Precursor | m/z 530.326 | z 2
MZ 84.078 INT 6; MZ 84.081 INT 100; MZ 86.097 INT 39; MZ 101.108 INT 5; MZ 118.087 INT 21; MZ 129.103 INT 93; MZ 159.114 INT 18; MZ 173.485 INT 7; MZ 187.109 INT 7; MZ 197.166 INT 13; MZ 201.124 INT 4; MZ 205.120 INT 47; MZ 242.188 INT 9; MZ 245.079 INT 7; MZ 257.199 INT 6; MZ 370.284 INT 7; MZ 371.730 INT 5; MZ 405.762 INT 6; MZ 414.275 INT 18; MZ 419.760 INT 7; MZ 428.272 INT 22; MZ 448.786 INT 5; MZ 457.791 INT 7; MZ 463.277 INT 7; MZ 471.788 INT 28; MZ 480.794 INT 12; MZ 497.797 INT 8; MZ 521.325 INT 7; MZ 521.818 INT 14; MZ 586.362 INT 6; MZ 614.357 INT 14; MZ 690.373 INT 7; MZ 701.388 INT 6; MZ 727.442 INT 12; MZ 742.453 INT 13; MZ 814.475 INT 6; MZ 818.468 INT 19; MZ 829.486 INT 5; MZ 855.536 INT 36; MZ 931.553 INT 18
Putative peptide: KLKKDEISV (99%)
Share of listed intensity explained: 64%
Bonds covered: 6 of 8
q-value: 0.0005
Protein's organism: Homo sapiens
Measured neutral mass: 1058.637 Da
Residues the ladder does not order: K4-E6
Fragment ions:
| m/z | ion |
|---|---|
| 118.087 | y1 |
| 205.120 | y2 |
| 690.373 | y6 |
| 818.468 | y7 |
| 931.553 | y8 |
| 242.188 | b2 |
| 370.284 | b3 |
| 742.453 | b6 |
| 371.730 | b6 2+ |
| 855.536 | b7 |
| 428.272 | b7 2+ |
| 471.788 | b8 2+ |
| 187.109 | y2-H2O |
| 419.760 | b7-NH3 2+ |
| 463.277 | b8-NH3 2+ |
| 101.108 | a1 |
| 521.325 | prec-H2O 2+ |
| 521.818 | prec-NH3 2+ |
| 201.124 | internal IS |
| 245.079 | internal DE |
| 257.199 | internal KK |
| 84.081 | K-NH3 immonium |
| 86.097 | L/I immonium |

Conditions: The sample was sourced from Homo sapiens. Conditions of this sample: run type: fraction series; strain: SK-N-MC expressing HLA-A*02:01; material: cells; health: Ewing sarcoma; treatment: interferon gamma; dose: 100 IU/mL; time: 24 h; extract: HLA class I peptides (bb7.2 immunoprecipitation); fraction: 4. Protease treatment was omitted before the peptides were measured. Instrument: Orbitrap Fusion, HCD.